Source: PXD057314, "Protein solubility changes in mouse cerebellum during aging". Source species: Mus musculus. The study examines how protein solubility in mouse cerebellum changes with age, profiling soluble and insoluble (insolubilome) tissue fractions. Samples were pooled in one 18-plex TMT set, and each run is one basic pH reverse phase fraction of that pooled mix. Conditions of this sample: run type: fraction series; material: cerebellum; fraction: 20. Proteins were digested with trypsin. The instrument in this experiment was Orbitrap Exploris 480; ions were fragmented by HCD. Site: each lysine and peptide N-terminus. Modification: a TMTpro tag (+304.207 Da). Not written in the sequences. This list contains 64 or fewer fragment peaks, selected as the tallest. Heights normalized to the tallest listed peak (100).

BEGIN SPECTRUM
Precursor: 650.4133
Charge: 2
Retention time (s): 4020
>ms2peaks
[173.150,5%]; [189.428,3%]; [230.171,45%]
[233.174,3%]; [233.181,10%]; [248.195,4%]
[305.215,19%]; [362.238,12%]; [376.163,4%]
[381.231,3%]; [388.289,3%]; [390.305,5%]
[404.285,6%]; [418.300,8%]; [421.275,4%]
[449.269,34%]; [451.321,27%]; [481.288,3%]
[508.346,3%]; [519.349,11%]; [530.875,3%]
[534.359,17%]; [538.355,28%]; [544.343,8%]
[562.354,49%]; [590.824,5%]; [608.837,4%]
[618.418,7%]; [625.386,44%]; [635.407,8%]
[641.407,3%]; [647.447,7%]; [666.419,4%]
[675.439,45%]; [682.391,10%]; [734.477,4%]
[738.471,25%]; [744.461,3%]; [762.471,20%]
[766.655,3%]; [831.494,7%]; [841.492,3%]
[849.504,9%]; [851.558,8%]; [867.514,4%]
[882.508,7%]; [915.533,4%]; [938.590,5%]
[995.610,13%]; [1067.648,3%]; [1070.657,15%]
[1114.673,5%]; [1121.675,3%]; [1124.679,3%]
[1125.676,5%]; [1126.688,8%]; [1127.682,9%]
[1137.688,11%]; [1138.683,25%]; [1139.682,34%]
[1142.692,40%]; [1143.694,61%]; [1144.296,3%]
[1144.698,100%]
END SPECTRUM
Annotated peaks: 562.354 b3 | 675.439 b4 | 625.386 y3 | 449.269 b2 | 538.355 y2 | 451.321 y1 | 738.471 y4 | 762.471 b5 | 305.215 tag ion | 534.359 a3 | 362.238 b1 | 849.504 b6 | 851.558 y5 | 544.343 b3-H2O | 647.447 a4 | 831.494 b6-H2O | 938.590 y6 | 734.477 a5 | 421.275 a2 | 744.461 b5-H2O | 641.407 prec-H2O++
Candidate: GSILSSK
Estimated confidence: low
Also possible: GSLLSSK [low]
Mass alone cannot separate the I and L versions.
Measured neutral mass: 1298.812 Da